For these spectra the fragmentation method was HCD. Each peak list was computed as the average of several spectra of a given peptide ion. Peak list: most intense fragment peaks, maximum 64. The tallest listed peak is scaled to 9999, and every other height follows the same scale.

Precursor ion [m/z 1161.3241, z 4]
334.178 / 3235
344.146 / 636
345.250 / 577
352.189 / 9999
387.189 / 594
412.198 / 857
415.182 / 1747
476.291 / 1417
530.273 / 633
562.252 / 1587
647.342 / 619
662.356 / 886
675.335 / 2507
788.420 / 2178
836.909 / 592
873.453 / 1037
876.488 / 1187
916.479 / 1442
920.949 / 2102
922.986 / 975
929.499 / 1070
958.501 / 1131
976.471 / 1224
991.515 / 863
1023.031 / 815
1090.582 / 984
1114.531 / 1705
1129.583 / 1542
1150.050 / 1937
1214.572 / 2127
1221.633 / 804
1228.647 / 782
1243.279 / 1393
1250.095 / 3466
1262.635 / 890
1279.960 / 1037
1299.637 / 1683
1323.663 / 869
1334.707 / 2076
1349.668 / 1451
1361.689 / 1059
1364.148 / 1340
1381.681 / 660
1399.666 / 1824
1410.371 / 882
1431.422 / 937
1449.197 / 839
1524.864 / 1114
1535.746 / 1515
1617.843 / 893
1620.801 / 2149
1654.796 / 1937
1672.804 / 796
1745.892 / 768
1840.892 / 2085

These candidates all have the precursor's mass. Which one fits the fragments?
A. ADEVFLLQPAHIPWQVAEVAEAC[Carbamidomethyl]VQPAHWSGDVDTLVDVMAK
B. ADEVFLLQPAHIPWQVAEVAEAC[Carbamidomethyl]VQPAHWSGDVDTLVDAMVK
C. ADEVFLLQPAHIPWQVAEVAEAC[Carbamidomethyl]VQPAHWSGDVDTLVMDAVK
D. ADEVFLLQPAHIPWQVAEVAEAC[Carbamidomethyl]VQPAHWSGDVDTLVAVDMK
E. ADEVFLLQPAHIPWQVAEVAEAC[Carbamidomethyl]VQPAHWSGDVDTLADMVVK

Chosen: E (ADEVFLLQPAHIPWQVAEVAEAC[Carbamidomethyl]VQPAHWSGDVDTLADMVVK). The matched b and y ions number 33 for A, 33 for B, 33 for C, 33 for D and 35 for E.

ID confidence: 0.99
Ion assignments:
- DEV internal, 344.146
- y_3, 345.250
- a_4, 387.189
- PWQ internal, 412.198
- b_4, 415.182
- y_4, 476.291
- b_5, 562.252
- a_6, 647.342
- y_6, 662.356
- b_6, 675.335
- b_7, 788.420
- y_15++, 836.909
- b_15++, 873.453
- y_8, 876.488
- b_8, 916.479
- y_17++, 920.949
- b_16++, 922.986
- b_17++, 958.501
- y_18-NH3++, 976.471
- y_9, 991.515
- b_18++, 1023.031
- y_10, 1090.582
- y_20++, 1114.531
- y_21++, 1150.050
- y_22++, 1214.572
- b_11, 1221.633
- y_23++, 1250.095
- y_12, 1262.635
- y_24++, 1299.637
- b_12, 1334.707
- y_13, 1349.668
- y_25++, 1364.148
- y_26++, 1399.666
- y_27++, 1449.197
- y_14, 1535.746
- b_14, 1617.843
- y_30++, 1654.796
- y_15, 1672.804
- b_15, 1745.892
- y_17, 1840.892